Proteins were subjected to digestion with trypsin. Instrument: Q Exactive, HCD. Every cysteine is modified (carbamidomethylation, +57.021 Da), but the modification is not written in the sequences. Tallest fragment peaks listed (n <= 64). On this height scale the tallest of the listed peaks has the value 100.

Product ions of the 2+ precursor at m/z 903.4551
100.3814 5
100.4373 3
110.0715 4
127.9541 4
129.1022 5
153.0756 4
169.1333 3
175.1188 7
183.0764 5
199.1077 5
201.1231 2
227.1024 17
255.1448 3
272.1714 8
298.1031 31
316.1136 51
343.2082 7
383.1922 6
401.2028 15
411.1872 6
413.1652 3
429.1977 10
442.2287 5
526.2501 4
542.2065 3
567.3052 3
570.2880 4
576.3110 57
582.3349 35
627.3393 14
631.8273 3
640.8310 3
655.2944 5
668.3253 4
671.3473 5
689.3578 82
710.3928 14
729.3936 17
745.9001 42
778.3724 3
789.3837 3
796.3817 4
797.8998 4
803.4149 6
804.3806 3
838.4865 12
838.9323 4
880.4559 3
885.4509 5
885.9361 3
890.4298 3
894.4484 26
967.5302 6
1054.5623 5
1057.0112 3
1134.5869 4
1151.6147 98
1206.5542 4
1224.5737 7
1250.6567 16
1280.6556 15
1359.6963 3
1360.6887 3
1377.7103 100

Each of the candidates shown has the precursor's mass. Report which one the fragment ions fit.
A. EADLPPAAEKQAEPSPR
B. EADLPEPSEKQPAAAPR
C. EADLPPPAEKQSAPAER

Pick B, EADLPEPSEKQPAAAPR.

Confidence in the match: firm
Interpreted peaks: 175.1188 y1, 272.1714 y2, 343.2082 y3, 582.3349 y6, 710.3928 y7, 838.4865 y8, 967.5302 y9, 1054.5623 y10, 1151.6147 y11, 576.3110 y11^2, 1280.6556 y12, 640.8310 y12^2, 1377.7103 y13, 689.3578 y13^2, 745.9001 y14^2, 803.4149 y15^2, 838.9323 y16^2, 316.1136 b3, 429.1977 b4, 526.2501 b5, 655.2944 b6, 1224.5737 b11, 255.1448 y2-NH3, 1134.5869 y11-NH3, 567.3052 y11-H2O^2, 631.8273 y12-H2O^2, 1359.6963 y13-H2O, 1360.6887 y13-NH3, 183.0764 b2-H2O, 298.1031 b3-H2O, 411.1872 b4-H2O, 1206.5542 b11-H2O, 401.2028 a4, 894.4484 precursor-H2O^2, 199.1077 int(PE-CO), 227.1024 int(PE), 442.2287 int(PSEK), 570.2880 int(PSEKQ), 668.3253 int(PEPSEK)